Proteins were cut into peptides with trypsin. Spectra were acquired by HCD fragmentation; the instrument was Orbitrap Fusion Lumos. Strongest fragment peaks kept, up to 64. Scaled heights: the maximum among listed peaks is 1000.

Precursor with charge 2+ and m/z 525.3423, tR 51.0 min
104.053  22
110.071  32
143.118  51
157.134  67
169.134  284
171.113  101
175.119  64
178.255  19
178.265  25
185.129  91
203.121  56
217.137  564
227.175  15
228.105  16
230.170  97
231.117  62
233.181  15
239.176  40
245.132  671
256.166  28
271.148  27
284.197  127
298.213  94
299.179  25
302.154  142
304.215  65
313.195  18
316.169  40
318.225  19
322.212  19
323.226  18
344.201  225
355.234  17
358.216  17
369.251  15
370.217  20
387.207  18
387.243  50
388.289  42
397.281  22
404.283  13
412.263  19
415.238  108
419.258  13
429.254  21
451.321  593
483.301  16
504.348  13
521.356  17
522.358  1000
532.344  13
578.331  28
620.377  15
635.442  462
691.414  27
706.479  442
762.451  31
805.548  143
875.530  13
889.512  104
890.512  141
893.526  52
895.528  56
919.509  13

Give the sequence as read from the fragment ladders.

Precursor at m/z 525.3423 and 2+, hence neutral mass 1048.670 Da.

Here is the y series, read from the C-terminus and starting from water plus a proton (19.018):
y1 451.321: +432.303 = K(+304.21)
y2 522.358: +71.037 = A
y3 635.442: +113.084 = L/I
y4 706.479: +71.037 = A
y5 805.548: +99.069 = V
The whole peptide (MH+) lies 244.13 above the last y ion, matching a gap, perhaps F + P, or L/I + M

b ions in order from the N-terminus, measured from a proton (1.007):
b2 245.132: +244.125 = a gap, perhaps F + P, or L/I + M
b3 344.201: +99.069 = V
b4 415.238: +71.037 = A
Whole peptide (MH+, less water) minus the last b ion: 616.43 = a gap of unknown composition

The steps fix [244.125 Da]VALAK[TMTpro], where a mass stands for residues that they leave open. Mass does not tell L from I, so L stands for either.

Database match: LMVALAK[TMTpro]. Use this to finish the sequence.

244.125: LM, 244.125 by calculation
Its calculated mass is 1048.664 Da, and the precursor gives 1048.670.

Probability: 98%
Peak identities: {"522.36": "y2", "245.13": "b2", "451.32": "y1", "217.14": "a2", "635.44": "y3", "706.48": "y4", "344.20": "b3", "805.55": "y5", "302.15": "int. MVA", "284.20": "int. VAL", "415.24": "b4", "171.11": "int. VA", "185.13": "int. AL", "157.13": "int. AL-CO", "231.12": "int. MV", "203.12": "int. MV-CO", "143.12": "int. VA-CO", "387.24": "a4", "256.17": "int. ALA", "104.05": "immonium M", "355.23": "int. VALA", "504.35": "y2-H2O"}